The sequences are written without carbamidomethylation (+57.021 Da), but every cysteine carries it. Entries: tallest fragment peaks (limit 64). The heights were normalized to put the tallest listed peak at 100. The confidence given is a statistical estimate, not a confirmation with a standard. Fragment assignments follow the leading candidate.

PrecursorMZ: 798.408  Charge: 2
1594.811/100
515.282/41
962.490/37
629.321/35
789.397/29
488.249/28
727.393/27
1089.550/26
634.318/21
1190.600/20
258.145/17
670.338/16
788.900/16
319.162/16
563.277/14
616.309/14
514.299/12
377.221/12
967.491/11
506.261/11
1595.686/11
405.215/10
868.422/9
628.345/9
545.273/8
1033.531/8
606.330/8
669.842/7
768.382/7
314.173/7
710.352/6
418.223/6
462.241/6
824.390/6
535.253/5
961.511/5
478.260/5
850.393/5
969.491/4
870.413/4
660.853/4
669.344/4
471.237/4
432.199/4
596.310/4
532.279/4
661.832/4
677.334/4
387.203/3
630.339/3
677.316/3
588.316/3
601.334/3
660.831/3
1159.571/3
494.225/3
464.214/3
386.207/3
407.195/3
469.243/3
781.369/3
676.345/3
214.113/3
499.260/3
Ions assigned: no assignments
Best candidate: unknown
Measured neutral mass: 1594.801 Da

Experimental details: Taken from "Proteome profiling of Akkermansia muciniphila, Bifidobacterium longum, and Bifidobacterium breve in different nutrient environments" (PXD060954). Material from Akkermansia muciniphila ATCC BAA-835 was analysed. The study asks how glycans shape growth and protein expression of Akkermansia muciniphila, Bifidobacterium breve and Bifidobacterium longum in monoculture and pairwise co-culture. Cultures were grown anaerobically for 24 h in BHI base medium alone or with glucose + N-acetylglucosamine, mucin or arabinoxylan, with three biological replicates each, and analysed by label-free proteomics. Recorded for this sample: strain: ATCC BAA-835; treatment: monoculture; medium: BHI base medium; material: cell pellet; time: 24 h. The digest was prepared with trypsin. MS/MS acquired on timsTOF Pro.